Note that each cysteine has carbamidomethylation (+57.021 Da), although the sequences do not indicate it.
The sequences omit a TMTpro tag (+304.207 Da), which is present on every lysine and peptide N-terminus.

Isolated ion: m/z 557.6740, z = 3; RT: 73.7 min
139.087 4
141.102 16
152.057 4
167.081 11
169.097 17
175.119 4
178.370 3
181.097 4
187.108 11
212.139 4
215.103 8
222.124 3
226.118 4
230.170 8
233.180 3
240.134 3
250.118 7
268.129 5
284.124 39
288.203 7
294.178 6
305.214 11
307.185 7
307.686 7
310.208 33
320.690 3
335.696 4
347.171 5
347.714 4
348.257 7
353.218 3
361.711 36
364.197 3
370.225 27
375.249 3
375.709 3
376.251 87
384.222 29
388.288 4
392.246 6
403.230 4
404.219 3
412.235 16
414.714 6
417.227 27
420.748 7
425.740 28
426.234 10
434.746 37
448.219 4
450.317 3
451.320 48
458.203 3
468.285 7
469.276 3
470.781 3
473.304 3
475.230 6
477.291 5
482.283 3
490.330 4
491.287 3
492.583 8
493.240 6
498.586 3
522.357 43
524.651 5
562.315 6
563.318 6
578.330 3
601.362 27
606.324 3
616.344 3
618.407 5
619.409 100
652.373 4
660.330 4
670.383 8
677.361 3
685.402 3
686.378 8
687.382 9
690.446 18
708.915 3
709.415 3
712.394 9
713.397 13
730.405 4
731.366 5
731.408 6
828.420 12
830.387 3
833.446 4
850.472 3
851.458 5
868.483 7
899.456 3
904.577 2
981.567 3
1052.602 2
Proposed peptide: APQS[Dehydrated]PTLAPAK (confidence 90%)
PTMs: dehydration on S4
Elemental formula: C64[13C]14H129N15[15N]4O20
Theoretical neutral mass: 1670.0012 Da
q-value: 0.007
From protein: Coxsackievirus and adenovirus receptor homolog (Cxadr, P97792)
Interpreted peaks:
451.32 → y1
522.36 → y2
619.41 → y3
310.21 → y3²⁺
690.45 → y4
904.58 → y6
376.25 → b1
473.30 → b2
601.36 → b3
670.38 → b4
868.48 → b6
981.57 → b7
1052.60 → b8
652.37 → b4-H2O
850.47 → b6-H2O
851.46 → b6-NH3
348.26 → a1
240.13 → internal APA
250.12 → internal S[Dehydrated]PT-H2O
268.13 → internal S[Dehydrated]PT
353.22 → internal LAPA
493.24 → internal PQS[Dehydrated]PT
606.32 → internal PQS[Dehydrated]PTL
305.21 → tag ion

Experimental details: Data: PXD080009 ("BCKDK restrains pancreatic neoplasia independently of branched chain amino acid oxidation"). In terms of species, the sample is from Mus musculus. The sample: material: pancreas tissue; extract: phosphopeptide enrichment (Fe-NTA). The protein sample was treated with trypsin for digestion. MS2 spectra: HCD, acquired on Orbitrap Fusion Lumos.